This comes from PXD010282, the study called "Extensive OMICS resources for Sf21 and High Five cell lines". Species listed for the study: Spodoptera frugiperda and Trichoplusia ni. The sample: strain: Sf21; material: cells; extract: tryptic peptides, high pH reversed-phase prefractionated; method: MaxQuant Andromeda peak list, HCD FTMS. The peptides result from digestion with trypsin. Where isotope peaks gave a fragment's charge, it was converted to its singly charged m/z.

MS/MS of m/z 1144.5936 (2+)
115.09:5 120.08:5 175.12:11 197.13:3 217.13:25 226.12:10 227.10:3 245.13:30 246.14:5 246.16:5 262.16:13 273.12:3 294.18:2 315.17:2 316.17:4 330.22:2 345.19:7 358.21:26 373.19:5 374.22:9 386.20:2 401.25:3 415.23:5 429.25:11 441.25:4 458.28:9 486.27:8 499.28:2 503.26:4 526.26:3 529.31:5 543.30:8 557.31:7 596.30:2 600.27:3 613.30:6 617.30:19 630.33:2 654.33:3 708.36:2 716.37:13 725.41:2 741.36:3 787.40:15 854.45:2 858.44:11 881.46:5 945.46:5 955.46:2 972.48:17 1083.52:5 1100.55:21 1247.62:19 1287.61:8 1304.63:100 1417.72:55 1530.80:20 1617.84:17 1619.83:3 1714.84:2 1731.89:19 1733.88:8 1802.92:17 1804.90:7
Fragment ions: [(175.12, "y1 +R"), (246.16, "y2 +A"), (374.22, "y3 +Q"), (503.26, "y4 +E"), (617.30, "y5 +N"), (716.37, "y6 +V"), (787.40, "y7 +A"), (858.44, "y8 +A"), (972.48, "y9 +N"), (1100.55, "y10 +Q"), (1247.62, "y11 +F"), (1304.63, "y12 +G"), (1417.72, "y13 +L"), (1530.80, "y14 +L"), (1617.84, "y15 +S"), (1731.89, "y16 +N"), (1802.92, "y17 +A"), (226.12, "b3 +GAP"), (373.19, "b4 +F"), (486.27, "b5 +L"), (557.31, "b6 +A"), (600.27, "y5-NH3"), (955.46, "y9-NH3"), (1083.52, "y10-NH3"), (1287.61, "y12-NH3"), (1714.84, "y16-NH3"), (654.33, "b7-NH3"), (741.36, "b8-NH3"), (854.45, "b9-NH3"), (345.19, "a4"), (458.28, "a5"), (529.31, "a6"), (217.13, "internal PF-CO"), (245.13, "internal PF"), (273.12, "internal ANS"), (315.17, "internal NSL"), (316.17, "internal APF"), (358.21, "internal PFL"), (386.20, "internal LANS"), (429.25, "internal APFL"), (543.30, "internal PFLAN"), (630.33, "internal PFLANS"), (120.08, "imm. F")]
First choice: GAPFLANSLLGFQNAAVNEQAR
Estimated confidence: very high
Monoisotopic mass: 2287.1709 Da | Precursor mass error: +0.8 ppm | Cleavages seen: 19 of 21 | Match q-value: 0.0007 | Measured neutral mass: 2287.173 Da